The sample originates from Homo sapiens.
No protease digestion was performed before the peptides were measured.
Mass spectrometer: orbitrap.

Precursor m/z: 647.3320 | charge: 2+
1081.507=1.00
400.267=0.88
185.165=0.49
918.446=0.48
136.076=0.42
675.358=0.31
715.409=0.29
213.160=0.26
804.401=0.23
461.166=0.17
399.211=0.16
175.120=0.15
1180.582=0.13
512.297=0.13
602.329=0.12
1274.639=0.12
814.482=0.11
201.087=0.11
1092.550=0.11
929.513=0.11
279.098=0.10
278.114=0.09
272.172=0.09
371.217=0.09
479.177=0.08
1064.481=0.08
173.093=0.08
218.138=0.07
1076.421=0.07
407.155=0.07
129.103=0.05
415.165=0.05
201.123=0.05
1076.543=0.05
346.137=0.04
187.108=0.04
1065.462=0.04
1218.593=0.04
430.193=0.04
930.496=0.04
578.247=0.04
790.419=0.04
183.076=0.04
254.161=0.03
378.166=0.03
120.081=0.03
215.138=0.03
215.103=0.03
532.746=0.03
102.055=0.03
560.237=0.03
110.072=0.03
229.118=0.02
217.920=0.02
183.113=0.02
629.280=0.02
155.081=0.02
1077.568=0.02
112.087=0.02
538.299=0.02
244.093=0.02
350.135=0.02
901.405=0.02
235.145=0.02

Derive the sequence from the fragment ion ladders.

Precursor neutral mass is 1292.649 Da (m/z 647.3320, charge state 2+).

Stepping through the y ions from the C-terminus, beginning from water plus a proton (19.018):
y1 175.120: +156.102 = R
y3 399.211: +224.091 = a gap, perhaps H + S
y4 512.297: +113.086 = L/I
y5 675.358: +163.061 = Y
y6 804.401: +129.043 = E
y7 918.446: +114.045 = N
y8 1081.507: +163.061 = Y
y9 1180.582: +99.075 = V
From the last y ion to the whole peptide (MH+): 113.07 = L/I

Result: LVYNEYL{224.091}R, incomplete where a mass is shown. Any L could be I.

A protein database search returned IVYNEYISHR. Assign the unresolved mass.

224.091 = SH (calculated 224.091)
Its calculated mass is 1292.651 Da, and the precursor gives 1292.649.

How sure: 99%
Matched peaks: 102.055 immonium E, 110.072 immonium H, 112.087 immonium R-NH3, 136.076 immonium Y, 175.120 y1, 183.113 internal-IS-H2O, 185.165 a2, 201.123 internal-IS, 213.160 b2, 244.093 internal-NE, 278.114 internal-YN, 399.211 y3, 407.155 internal-YNE, 512.297 y4, 532.746 y8-NH3 2+, 675.358 y5, 804.401 y6, 918.446 y7, 1064.481 y8-NH3, 1081.507 y8, 1180.582 y9
Further peaks fit a co-eluting peptide: EAYDVLSDPRK (2+, m/z 646.83): 201.087 b2, 400.267 y3, 479.177 b4, 578.247 b5, 602.329 y5, 715.409 y6, 814.482 y7, 929.513 y8